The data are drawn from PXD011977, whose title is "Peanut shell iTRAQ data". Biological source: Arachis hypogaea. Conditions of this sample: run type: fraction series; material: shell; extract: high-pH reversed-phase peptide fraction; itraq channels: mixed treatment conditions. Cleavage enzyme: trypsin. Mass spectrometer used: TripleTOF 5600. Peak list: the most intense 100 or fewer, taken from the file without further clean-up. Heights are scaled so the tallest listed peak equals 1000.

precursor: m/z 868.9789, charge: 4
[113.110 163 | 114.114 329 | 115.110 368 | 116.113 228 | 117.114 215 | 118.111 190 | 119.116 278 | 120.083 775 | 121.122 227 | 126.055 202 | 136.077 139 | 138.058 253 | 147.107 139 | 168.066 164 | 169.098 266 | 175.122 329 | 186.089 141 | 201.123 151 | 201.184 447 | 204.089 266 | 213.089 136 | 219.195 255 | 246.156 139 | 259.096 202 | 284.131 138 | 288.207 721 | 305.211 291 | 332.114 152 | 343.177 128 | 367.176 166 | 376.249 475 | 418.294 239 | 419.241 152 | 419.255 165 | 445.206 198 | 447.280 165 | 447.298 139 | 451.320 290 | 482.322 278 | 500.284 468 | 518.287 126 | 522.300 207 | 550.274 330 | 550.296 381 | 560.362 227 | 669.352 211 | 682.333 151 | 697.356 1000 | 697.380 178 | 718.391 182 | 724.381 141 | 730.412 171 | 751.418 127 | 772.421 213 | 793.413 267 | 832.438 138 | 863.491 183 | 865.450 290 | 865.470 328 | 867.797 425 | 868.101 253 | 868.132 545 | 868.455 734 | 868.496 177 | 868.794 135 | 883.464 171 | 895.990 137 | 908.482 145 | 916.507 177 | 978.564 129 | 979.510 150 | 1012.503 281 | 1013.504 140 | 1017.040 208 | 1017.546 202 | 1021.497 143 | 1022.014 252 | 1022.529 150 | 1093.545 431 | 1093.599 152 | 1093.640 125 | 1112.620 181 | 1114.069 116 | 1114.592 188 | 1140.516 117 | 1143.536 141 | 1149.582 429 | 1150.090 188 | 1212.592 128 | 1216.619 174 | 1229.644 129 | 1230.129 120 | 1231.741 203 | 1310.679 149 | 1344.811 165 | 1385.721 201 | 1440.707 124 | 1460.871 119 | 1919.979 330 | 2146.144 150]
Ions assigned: [(175.122, "y1"), (288.207, "y2"), (500.284, "y4"), (1231.741, "y7"), (1344.811, "y8"), (895.990, "y12 2+"), (1919.979, "y13"), (1017.040, "y14 2+"), (2146.144, "y15"), (832.438, "y18 3+"), (419.255, "b1"), (550.296, "b2"), (697.356, "b3"), (865.450, "b5"), (1093.545, "b7"), (522.300, "a2"), (305.211, "cleaved tag"), (113.110, "tag reporter"), (114.114, "tag reporter"), (115.110, "tag reporter"), (116.113, "tag reporter"), (117.114, "tag reporter"), (118.111, "tag reporter"), (119.116, "tag reporter"), (121.122, "tag reporter"), (1017.546, "y14 2+ M+1")]
Peptide call: [iTRAQ8plex]-NMFPAIDFSLIESDEDILWK[iTRAQ8plex]PDIR
P(correct): 0.99
Modifications: an iTRAQ 8-plex tag on the N-terminus and an iTRAQ 8-plex tag on K20
Formula: C145[13C]14H246N36[15N]2O46S
Share of listed intensity explained: 33%
Observed mass: 3471.886 Da
Stretches of unproven order: P4-A5, F8-S9, S13-D16, L18-K20, P21-D22